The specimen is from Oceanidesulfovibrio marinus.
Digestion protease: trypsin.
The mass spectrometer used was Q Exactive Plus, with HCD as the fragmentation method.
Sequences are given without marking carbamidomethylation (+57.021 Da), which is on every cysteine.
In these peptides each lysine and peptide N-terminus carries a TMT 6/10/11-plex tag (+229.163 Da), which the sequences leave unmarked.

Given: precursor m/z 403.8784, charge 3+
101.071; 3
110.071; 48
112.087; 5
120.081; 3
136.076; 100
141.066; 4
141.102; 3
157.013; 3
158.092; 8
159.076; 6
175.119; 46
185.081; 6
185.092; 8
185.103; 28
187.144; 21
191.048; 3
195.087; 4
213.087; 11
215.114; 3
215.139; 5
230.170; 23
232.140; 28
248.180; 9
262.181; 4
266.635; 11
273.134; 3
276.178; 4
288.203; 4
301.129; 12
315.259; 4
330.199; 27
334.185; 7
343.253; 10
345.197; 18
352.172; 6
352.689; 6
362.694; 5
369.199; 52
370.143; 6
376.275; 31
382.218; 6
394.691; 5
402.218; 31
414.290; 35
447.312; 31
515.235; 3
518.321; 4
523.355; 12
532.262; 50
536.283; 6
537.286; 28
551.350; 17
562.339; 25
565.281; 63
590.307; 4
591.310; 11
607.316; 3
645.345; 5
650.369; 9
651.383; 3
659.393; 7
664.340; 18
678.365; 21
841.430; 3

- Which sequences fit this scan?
  N(+0.98)GYIYHGR
Confidence in the match: 99%

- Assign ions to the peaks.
  175.119 is y1, 232.140 is y2, 369.199 is y3, 185.103 is y3++, 532.262 is y4, 266.635 is y4++, 645.345 is y5, 345.197 is b1, 402.218 is b2, 565.281 is b3, 678.365 is b4, 841.430 is b5, 158.092 is y1-NH3, 215.114 is y2-NH3, 352.172 is y3-NH3, 515.235 is y4-NH3, 537.286 is a3, 650.369 is a4, 195.087 is HG internal, 273.134 is YH-CO internal, 301.129 is YH internal, 110.071 is H immonium, 112.087 is R-NH3 immonium, 136.076 is Y immonium, 230.170 is intact tag

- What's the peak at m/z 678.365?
  m/z: 678.365 | Ion: b4 | Description: the first 4 residues (NGYI), charge 1+

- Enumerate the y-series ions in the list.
  y1, y2, y3, y4 and y5.

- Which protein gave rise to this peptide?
  Large ribosomal subunit protein uL18 (rplR, A0A6P1ZEI4), residues 98 to 105.

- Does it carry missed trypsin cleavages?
  Zero missed sites.